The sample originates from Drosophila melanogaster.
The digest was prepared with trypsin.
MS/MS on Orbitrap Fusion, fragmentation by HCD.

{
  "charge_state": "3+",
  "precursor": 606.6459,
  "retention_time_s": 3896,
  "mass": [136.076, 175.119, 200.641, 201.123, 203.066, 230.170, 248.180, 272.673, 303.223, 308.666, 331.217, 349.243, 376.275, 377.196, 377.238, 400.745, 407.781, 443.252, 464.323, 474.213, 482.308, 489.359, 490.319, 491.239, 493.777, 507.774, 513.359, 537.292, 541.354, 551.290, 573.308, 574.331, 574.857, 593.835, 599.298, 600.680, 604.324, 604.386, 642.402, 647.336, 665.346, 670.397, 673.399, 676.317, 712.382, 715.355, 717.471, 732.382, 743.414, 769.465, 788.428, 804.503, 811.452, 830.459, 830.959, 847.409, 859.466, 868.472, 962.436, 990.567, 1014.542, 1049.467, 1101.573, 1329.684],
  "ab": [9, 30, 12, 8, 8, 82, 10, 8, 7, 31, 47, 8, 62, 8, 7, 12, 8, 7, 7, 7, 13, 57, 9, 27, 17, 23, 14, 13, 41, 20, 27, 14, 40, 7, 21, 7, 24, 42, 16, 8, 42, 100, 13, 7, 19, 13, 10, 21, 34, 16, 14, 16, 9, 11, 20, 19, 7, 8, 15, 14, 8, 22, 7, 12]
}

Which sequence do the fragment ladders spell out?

Precursor m/z 606.6459, charge 3+, neutral mass 1816.916 Da.

Reading from the C-terminal end, the y series starts at water plus a proton (19.018):
y1 175.119: +156.101 = R
y3 377.196: +202.077 = a gap, perhaps A + M, or C + V, or D + S, or T + T
y4 491.239: +114.043 = N
y5 604.324: +113.085 = L/I
y6 732.382: +128.058 = Q
y7 847.409: +115.027 = D
y8 962.436: +115.027 = D
y9 1049.467: +87.031 = S
Last y ion to MH+: 768.46 = residues not identified by this step

b ladder (N-terminus first), start = proton (1.007):
b1 331.217: +330.210 = T with the terminal +229.16
b3 541.354: +210.137 = a gap, perhaps L/I + P
b4 670.397: +129.043 = E
b5 769.465: +99.068 = V

Partial sequence: [TMT6plex]-T(210.137 Da)EVSDDQLN(202.077 Da)R. Each L may be isoleucine.

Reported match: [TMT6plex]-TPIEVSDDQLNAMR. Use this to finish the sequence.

PI weighs 210.137, for the gap of 210.137.
AM weighs 202.078, for the gap of 202.077.
Whole peptide: calculated 1816.919 Da, measured 1816.916.

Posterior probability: 99%
Peak assignments: 175.12 = y1; 377.20 = y3; 491.24 = y4; 604.32 = y5; 732.38 = y6; 847.41 = y7; 962.44 = y8; 1049.47 = y9; 331.22 = b1; 541.35 = b3; 670.40 = b4; 769.47 = b5; 474.21 = y4-NH3; 715.36 = y6-NH3; 303.22 = a1; 513.36 = a3; 642.40 = a4; 230.17 = intact tag
Further peaks fit a co-eluting peptide: [TMT6plex]-DRDIVGESLDLK[TMT6plex] (3+), giving 376.28 = y1; 489.36 = y2; 604.39 = y3; 717.47 = y4; 804.50 = y5; 990.57 = y7; 1014.54 = b7; 1101.57 = b8; 1329.68 = b10